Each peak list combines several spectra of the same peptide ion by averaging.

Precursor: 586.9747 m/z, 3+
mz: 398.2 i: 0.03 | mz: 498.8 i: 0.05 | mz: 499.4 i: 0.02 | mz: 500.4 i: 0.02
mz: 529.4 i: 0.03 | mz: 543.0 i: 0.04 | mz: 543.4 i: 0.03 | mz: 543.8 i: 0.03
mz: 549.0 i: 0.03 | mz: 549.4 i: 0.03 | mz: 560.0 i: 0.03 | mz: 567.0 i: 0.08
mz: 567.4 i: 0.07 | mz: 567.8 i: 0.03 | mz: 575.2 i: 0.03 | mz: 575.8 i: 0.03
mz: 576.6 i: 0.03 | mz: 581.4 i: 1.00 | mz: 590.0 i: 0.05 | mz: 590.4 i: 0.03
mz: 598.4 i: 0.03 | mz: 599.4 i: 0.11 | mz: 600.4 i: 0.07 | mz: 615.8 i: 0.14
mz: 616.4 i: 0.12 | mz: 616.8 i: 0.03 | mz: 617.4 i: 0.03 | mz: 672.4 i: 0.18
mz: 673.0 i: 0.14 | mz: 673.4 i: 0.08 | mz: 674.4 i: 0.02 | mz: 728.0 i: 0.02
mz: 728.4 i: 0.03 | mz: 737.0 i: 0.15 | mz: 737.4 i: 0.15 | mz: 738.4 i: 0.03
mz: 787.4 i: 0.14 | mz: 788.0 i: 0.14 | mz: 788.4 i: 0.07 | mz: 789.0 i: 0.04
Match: GGATEIAYHM(+15.99)IPIIEK
Estimated confidence: strong
Mods: oxidation on M10
Molecular formula: C79H127N19O24S
Explained intensity: 22%
Source protein: All-trans-retinol 13,14-reductase (retsat, Q5BLE8)
Location: 289-304
Species: Danio rerio
Order taken from the database: G1-A3, A7-I11, P12-K16
Peaks accounted for:
| m/z | ion |
|---|---|
| 672.4 | y11^2 |
| 737.0 | y12^2 |
| 787.4 | y13^2 |
| 615.8 | y10^2 |
| 599.4 | y5 |
| 529.4 | b6 |

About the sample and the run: The sample material stems from Danio rerio. Precursor fragmentation: CID. Fragments were measured at unit resolution, so match them within 0.5 m/z.